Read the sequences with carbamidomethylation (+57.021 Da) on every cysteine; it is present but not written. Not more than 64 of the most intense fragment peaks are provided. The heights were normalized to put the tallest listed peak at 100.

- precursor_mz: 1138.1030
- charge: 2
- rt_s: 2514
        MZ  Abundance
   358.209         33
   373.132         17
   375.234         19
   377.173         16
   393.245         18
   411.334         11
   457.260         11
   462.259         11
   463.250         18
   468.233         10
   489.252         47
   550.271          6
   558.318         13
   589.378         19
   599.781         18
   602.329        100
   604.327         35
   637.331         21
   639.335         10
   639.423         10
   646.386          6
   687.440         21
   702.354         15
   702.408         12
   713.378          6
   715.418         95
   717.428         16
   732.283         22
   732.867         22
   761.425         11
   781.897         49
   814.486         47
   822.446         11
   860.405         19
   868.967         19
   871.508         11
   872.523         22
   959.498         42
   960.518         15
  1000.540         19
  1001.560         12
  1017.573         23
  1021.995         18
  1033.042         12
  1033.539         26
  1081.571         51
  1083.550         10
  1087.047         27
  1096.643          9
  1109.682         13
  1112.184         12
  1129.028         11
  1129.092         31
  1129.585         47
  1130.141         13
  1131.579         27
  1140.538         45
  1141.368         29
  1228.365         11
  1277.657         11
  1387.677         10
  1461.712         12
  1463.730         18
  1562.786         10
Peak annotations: b5 = 602.329, b6 = 715.418, b7 = 814.486, b10 = 1129.585, b4 = 489.252, y17^2 = 959.498, b3 = 358.209, parent-18^2 = 1129.092, y9 = 1017.573, y3 = 375.234, y13 = 1461.712, b8 = 871.508, b12 = 1387.677, y6 = 646.386
Peptide: IPFMLIVGEEEEKNGTISIR
Certainty: 0.98
Mods: none; Chemical formula: C101H167N25O32S; Matched intensity: 37%

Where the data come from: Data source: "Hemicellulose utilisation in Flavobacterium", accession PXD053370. The sample is from Flavobacterium sp. F52. Sample conditions: material: whole cells; medium: minimal A medium with glucose. Digestion was done with trypsin. Measured on Orbitrap Fusion.